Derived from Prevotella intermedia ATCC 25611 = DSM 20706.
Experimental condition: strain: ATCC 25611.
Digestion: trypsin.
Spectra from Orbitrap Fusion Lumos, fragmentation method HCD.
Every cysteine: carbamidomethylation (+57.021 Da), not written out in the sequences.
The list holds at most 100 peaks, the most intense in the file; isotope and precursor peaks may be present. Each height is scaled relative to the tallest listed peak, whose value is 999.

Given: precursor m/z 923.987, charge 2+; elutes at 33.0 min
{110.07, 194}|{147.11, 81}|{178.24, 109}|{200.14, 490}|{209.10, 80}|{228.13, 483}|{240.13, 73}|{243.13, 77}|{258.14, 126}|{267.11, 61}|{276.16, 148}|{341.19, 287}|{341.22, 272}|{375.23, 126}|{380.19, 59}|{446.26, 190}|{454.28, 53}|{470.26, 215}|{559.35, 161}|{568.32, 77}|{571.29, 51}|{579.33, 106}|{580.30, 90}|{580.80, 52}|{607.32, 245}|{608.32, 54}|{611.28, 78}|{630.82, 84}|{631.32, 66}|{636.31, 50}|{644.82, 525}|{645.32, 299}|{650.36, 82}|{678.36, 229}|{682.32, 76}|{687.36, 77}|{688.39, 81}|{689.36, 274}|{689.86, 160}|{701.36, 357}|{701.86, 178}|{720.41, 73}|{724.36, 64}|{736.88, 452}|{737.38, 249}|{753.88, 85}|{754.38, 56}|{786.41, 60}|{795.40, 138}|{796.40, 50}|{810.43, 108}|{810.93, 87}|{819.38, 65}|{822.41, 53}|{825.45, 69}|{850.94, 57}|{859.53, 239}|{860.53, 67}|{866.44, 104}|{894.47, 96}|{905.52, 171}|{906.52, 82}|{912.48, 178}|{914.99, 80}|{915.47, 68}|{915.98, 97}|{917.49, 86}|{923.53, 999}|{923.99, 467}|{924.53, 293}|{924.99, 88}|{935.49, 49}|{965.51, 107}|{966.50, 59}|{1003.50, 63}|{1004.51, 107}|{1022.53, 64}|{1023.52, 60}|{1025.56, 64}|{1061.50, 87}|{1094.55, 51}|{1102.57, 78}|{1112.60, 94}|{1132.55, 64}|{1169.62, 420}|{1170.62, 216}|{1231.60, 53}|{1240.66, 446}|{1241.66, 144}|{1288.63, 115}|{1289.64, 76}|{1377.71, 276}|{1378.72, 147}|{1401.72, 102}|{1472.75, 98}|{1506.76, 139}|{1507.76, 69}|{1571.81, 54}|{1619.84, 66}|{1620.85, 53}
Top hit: NILEHAGSISHELAVEK (prob. 99%)
Molecular formula: C80H131N23O27; Calculated mass: 1845.9585 Da; Intensity explained: 72%; Bonds covered: 15 of 16; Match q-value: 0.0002
Ion assignments:
Imm-H 110.07
y1 147.11
a2 200.14
int(HA) 209.10
b2 228.13
int(LE) 243.13
y2-H2O 258.14
int(EH) 267.11
y2 276.16
b3 341.22
y3 375.23
int(LEH) 380.19
y4 446.26
b4 470.26
y5 559.35
b11-H2O^2+ 571.29
a5 579.33
b11^2+ 580.30
b11^2+ M+1 580.80
b5 607.32
b5 M+1 608.32
b12-NH3^2+ 636.31
b12^2+ 644.82
b12^2+ M+1 645.32
a6 650.36
b6 678.36
y6 688.39
y13^2+ 689.36
y13^2+ M+1 689.86
b13^2+ 701.36
b13^2+ M+1 701.86
b14^2+ 736.88
b14^2+ M+1 737.38
y14^2+ 753.88
y14^2+ M+1 754.38
b15^2+ 786.41
y15^2+ 810.43
y15^2+ M+1 810.93
b8 822.41
y7 825.45
b16^2+ 850.94
y8-H2O 894.47
y8 912.48
parent-H2O^2+ 914.99
parent-NH3^2+ 915.47
parent-NH3^2+ M+1 915.98
b9-H2O 917.49
parent^2+ 923.99
b9 935.49
b10 1022.53
y9 1025.56
y10 1112.60
y11 1169.62
y11 M+1 1170.62
y12 1240.66
y12 M+1 1241.66
b12 1288.63
b12 M+1 1289.64
y13 1377.71
y13 M+1 1378.72
b13 1401.72
b14 1472.75
y14 1506.76
y14 M+1 1507.76
b15 1571.81
y15 1619.84
y15 M+1 1620.85